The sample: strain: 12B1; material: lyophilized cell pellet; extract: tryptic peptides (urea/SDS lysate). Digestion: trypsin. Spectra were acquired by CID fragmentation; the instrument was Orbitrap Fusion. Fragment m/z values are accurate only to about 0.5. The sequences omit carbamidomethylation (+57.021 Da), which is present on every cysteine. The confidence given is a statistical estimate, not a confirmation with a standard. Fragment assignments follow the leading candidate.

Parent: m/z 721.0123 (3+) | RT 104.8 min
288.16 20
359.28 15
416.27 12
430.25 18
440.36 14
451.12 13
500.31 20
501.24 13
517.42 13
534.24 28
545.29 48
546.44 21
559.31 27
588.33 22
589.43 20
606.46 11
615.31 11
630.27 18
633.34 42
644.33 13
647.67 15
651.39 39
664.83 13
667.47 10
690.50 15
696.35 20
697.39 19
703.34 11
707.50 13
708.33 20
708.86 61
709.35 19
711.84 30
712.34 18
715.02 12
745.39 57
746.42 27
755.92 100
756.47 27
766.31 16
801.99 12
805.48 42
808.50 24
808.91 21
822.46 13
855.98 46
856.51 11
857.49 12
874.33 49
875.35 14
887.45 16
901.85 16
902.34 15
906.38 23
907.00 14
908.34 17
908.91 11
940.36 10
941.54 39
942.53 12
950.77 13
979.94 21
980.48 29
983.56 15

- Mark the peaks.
  288.16 y2+ | 359.28 y3+ | 430.25 y4+ | 559.31 y5+ | 630.27 y6+ | 745.39 y7+ | 874.33 y8+ | 606.46 y11++ | 755.92 y14++ | 805.48 y15++ | 855.98 y16++ | 906.38 y17++ | 979.94 y18++ | 451.12 b4+ | 651.39 b6+ | 708.33 b7+ | 644.33 b12++ | 708.86 b13++ | 766.31 b14++ | 801.99 b15++ | 901.85 b17++ | 534.24 b5-H2O+ | 633.34 b6-H2O+ | 857.49 b16-H2O++ or y8-NH3+ | 746.42 y7+ isotope | 875.35 y8+ isotope

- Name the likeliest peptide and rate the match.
  SDFTTVGELHSIEDAEAALR (0.99)

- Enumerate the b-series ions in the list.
  b4, b6, b7, b12, b13, b14, b15 and b17.